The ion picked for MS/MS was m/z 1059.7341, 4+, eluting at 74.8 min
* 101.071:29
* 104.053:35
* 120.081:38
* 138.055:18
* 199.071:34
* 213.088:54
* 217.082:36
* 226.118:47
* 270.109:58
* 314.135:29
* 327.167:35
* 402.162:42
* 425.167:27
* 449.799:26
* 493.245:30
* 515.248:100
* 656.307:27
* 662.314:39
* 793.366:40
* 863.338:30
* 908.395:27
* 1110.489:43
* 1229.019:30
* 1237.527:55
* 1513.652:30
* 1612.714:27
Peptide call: DTANLFPQTTLTLSMQPDTEGTFDVEC(+57.02)LTTDHYTGGMK (prob. 0.90)
Modified residues: carbamidomethylation on C27
Molecular formula: C181H279N45O66S3
Theoretical neutral mass: 4234.9021 Da
Bond coverage: 10 of 37
Observed mass: 4234.907 Da
Order taken from the database: D1-T2, A3-N4, P7-Q16, P17-L28, T34-K38
Peak identities: 101.071 immonium Q, 104.053 immonium M, 120.081 immonium F, 199.071 b2-H2O, 213.088 int(PD), 217.082 b2, 226.118 int(PQ), 270.109 b3-H2O, 314.135 int(PDT), 327.167 int(PQT), 402.162 b4, 493.245 y5, 515.248 b5, 656.307 y6, 662.314 b6, 793.366 y7, 908.395 y8, 1110.489 y10, 1229.019 y22-NH3^2, 1237.527 y22^2

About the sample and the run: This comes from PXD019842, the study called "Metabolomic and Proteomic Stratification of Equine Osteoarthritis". The biological source of the sample is Equus caballus. The sample: material: synovial fluid; extract: ProteoMiner depleted. Digestion protease: trypsin. The data come from Q Exactive.